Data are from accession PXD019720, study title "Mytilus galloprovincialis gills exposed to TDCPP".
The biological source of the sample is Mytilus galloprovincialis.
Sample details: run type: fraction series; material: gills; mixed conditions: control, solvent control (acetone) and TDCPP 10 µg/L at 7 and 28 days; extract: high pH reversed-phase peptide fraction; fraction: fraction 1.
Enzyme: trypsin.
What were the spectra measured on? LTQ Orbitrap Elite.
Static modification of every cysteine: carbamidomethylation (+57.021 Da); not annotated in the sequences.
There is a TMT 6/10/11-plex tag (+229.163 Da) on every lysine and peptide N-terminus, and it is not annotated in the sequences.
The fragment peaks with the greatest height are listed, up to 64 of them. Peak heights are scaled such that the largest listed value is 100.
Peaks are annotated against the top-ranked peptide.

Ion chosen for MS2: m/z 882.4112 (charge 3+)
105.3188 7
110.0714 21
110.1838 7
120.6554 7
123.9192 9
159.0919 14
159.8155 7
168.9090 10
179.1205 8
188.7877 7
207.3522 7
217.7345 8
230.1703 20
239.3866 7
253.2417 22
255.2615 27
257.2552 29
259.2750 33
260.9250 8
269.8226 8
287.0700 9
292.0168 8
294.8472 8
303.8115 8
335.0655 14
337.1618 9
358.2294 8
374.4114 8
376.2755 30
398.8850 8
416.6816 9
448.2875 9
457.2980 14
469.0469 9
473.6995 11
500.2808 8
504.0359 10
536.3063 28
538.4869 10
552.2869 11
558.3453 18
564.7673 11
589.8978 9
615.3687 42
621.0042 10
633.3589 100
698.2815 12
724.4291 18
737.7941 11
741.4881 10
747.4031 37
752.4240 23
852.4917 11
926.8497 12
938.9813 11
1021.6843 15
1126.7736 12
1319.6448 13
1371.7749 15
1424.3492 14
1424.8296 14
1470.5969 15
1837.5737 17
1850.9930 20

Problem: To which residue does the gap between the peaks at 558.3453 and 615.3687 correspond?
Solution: Here the gap is 57.0234, a match for glycine (G) with its residue mass of 57.0215.

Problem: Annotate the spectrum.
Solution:
376.2755 → y(1)
536.3063 → y(2)
633.3589 → y(3)
747.4031 → y(4)
358.2294 → b(1)
457.2980 → b(2)
558.3453 → b(3)
615.3687 → b(4)
752.4240 → b(5)
724.4291 → a(5)
110.0714 → imm(H)
159.0919 → imm(W)
230.1703 → tag ion

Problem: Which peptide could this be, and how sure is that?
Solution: QVTGHEELDDDDEWNPCK - 99%